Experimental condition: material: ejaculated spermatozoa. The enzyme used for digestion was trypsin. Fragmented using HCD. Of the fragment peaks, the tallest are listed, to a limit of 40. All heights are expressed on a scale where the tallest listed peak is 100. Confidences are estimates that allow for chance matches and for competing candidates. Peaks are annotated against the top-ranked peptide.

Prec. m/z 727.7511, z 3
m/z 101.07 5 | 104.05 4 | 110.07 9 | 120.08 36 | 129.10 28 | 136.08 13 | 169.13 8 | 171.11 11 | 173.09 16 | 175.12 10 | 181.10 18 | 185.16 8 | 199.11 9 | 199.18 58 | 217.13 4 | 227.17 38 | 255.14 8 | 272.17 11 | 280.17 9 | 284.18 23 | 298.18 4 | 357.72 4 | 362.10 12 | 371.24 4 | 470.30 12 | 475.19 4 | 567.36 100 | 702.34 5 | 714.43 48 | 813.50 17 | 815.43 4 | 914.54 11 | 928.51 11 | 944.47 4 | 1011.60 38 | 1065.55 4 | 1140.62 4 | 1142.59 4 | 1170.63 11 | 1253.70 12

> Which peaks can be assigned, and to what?
| m/z | ion |
|---|---|
| 104.05 | M immonium |
| 120.08 | F immonium |
| 171.11 | PT-CO internal |
| 175.12 | y_1 |
| 181.10 | PT-H2O internal |
| 199.11 | PT internal |
| 199.18 | a_2 |
| 227.17 | b_2 |
| 255.14 | y_2-NH3 |
| 272.17 | y_2 |
| 280.17 | PTV-H2O internal |
| 284.18 | y_5^2+ |
| 298.18 | PTV internal |
| 357.72 | y_6^2+ |
| 362.10 | MDD internal |
| 371.24 | y_3 |
| 470.30 | y_4 |
| 475.19 | LMDD internal |
| 567.36 | y_5 |
| 714.43 | y_6 |
| 813.50 | y_7 |
| 914.54 | y_8 |
| 928.51 | b_8 |
| 1011.60 | y_9 |
| 1140.62 | y_10 |
| 1170.63 | b_10 |
| 1253.70 | y_11 |

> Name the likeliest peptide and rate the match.
LLMDDLKVLQ[+0.9840]PTVFPVVPR
Confidence in the match: confident

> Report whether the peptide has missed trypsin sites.
Missed cleavages: 1; C-terminal to K7.

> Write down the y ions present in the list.
y1, y2, y3, y4, y5, y6, y7, y8, y9, y10 and y11.